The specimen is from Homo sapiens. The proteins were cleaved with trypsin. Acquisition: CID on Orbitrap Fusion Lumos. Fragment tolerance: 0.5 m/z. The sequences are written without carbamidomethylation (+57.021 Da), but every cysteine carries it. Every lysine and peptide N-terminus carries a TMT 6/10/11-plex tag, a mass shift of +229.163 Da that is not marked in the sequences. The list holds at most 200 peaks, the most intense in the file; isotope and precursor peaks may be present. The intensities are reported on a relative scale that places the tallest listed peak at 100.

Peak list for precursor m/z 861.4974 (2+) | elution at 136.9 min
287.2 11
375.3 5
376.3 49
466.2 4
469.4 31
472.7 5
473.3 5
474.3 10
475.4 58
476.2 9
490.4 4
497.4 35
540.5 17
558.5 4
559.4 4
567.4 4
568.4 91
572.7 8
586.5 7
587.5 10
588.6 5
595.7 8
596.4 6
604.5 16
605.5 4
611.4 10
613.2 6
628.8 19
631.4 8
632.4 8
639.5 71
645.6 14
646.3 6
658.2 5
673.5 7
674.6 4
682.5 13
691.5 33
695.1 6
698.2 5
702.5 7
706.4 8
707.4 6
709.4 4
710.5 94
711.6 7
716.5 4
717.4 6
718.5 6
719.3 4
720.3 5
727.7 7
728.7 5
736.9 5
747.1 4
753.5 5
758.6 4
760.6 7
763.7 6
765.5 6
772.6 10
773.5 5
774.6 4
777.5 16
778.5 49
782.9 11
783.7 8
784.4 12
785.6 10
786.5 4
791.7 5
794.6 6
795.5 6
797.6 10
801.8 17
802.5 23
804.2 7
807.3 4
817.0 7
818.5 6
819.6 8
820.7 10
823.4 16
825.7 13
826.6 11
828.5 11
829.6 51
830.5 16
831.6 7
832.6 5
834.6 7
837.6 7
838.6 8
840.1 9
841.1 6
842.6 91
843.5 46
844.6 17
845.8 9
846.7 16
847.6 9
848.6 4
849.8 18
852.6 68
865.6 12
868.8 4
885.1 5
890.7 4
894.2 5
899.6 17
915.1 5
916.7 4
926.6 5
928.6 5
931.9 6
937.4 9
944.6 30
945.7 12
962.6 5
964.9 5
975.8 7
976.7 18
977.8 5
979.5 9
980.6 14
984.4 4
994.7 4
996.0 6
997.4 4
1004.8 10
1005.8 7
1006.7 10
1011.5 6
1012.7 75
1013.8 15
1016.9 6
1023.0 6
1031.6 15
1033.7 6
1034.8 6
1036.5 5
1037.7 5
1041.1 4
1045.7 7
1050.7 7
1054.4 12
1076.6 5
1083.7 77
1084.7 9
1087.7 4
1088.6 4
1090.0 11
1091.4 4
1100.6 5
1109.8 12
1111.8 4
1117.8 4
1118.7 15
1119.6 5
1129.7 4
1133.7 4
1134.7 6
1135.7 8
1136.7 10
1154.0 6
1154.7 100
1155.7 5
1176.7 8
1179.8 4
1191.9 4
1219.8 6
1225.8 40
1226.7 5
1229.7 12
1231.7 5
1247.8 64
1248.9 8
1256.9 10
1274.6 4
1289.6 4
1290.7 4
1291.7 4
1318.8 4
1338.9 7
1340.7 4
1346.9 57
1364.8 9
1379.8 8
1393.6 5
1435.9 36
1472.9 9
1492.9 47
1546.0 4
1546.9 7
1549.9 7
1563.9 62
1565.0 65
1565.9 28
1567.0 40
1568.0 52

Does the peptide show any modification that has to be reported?
No, there is none to report.

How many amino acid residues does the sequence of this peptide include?
Residue count: 13.

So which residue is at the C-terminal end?
Lysine, i.e. K.

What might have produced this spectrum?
{"GPLAAAFSSSEVK": "confident"}

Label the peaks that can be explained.
1154.7: y9
710.5: b6
568.4: b4
1083.7: y8
1012.7: y7
639.5: b5
852.6: precursor-H2O(2+)
1247.8: b11
475.4: y2
1346.9: b12
376.3: y1
778.5: y5
1225.8: y10
1435.9: y12
497.4: b3
691.5: y4
469.4: a3
944.6: b8
540.5: a4
604.5: y3
1118.7: b10
1031.6: b9
1013.8: y7 isotope
682.5: a6
1229.7: b11-H2O
945.7: b8 isotope
865.6: y6
287.2: b1
587.5: y3-NH3
1084.7: y8 isotope
476.2: y2 isotope
1248.9: b11 isotope
711.6: b6 isotope
586.5: y3-H2O
673.5: y4-H2O
1338.9: y11
1155.7: y9 isotope
1119.6: b10 isotope
926.6: b8-H2O
1226.7: y10 isotope
1100.6: b10-H2O
588.6: y3-NH3 isotope
994.7: y7-H2O
605.5: y3 isotope

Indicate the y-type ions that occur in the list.
y1, y2, y3, y4, y5, y6, y7, y8, y9, y10, y11 and y12.